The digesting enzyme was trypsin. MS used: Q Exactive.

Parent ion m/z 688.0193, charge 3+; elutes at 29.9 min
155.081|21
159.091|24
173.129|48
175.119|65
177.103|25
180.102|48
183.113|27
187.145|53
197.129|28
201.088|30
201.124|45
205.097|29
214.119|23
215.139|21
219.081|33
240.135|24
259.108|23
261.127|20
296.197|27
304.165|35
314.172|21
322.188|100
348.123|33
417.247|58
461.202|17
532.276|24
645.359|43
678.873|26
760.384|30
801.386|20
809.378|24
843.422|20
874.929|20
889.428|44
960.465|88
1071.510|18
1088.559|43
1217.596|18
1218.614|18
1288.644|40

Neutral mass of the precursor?
It is 2061.036 Da, since (m/z − 1.00728) × 3 gives that value.

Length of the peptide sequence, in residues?
Residue count: 18.

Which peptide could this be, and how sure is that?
{"VTIM(ox)AEIAEKAEDIDIER": "99%"}

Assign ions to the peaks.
{"a2": 173.129, "y1": 175.119, "b2-H2O": 183.113, "TI-CO internal": 187.145, "TI-H2O internal": 197.129, "AE internal": 201.088, "b2": 201.124, "TI internal": 215.139, "M(ox)A internal": 219.081, "IM(ox) internal": 261.127, "b3-H2O": 296.197, "y2": 304.165, "y5-H2O 2+": 314.172, "M(ox)AE internal": 348.123, "y3": 417.247, "b5": 532.276, "y5": 645.359, "y6": 760.384, "y15 2+": 874.929, "y7": 889.428, "y8": 960.465, "y9": 1088.559, "y10": 1217.596, "y11": 1288.644}

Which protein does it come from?
ATP synthase epsilon chain (atpC, A0A0K2G708), residues 76 to 93.